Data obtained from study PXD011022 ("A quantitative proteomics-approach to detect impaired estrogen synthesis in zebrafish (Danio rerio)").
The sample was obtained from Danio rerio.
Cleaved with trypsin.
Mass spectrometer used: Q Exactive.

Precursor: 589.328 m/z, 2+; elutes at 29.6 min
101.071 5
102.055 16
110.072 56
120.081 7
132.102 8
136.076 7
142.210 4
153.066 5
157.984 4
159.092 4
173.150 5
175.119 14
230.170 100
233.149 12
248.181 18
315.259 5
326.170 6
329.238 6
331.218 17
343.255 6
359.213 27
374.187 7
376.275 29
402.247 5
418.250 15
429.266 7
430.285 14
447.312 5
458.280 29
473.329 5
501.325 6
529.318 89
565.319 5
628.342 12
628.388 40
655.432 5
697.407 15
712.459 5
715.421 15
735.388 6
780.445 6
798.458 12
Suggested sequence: (+229.16)-EVAVSTETL (very strong, 99%)
Modified residues: a TMT 6/10/11-plex tag on the N-terminus
Peptide ends: one end was not made by the enzyme
Fragment matches: 230.170 -> tag ion; 529.318 -> b3; 628.388 -> b4; 458.280 -> b2; 359.213 -> b1; 331.218 -> a1; 102.055 -> E immonium; 715.421 -> b5; 697.407 -> b5-H2O; 430.285 -> a2; 798.458 -> b6-H2O; 233.149 -> y2; 132.102 -> y1; 501.325 -> a3